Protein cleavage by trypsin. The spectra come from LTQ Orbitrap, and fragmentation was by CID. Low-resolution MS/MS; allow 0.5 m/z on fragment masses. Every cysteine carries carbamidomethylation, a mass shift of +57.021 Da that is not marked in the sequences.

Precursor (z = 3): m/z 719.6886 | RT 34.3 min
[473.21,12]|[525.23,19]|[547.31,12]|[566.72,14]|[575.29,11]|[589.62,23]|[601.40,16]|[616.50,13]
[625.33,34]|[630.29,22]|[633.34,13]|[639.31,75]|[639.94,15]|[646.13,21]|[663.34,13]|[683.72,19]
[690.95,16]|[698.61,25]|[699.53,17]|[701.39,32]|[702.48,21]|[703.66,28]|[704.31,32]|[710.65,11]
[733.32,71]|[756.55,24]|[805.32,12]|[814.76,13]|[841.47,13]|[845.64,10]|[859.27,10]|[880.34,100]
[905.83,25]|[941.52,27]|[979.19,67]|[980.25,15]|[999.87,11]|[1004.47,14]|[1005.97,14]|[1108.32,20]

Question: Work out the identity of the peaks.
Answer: y5+ at 547.31, y6+ at 646.13, y7+ at 733.32, y8+ at 880.34, y9+ at 979.19, y10+ at 1108.32, y18++ at 999.87, b5+ at 473.21, b6+ at 601.40, b10++ at 525.23, b11++ at 589.62, b12++ at 639.31, b14++ at 756.55, b16++ at 841.47, b17++ at 905.83, b18++ at 941.52, b19++ at 1005.97, b12-H2O++ at 630.29, y9+ isotope at 980.25

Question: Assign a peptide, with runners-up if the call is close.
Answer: SADKAKEDGFEVFSVAEAT(fo)K
Reliability: 90%
Other contenders: none close

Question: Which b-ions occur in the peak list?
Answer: b5, b6, b10, b11, b12, b14, b16, b17, b18 and b19.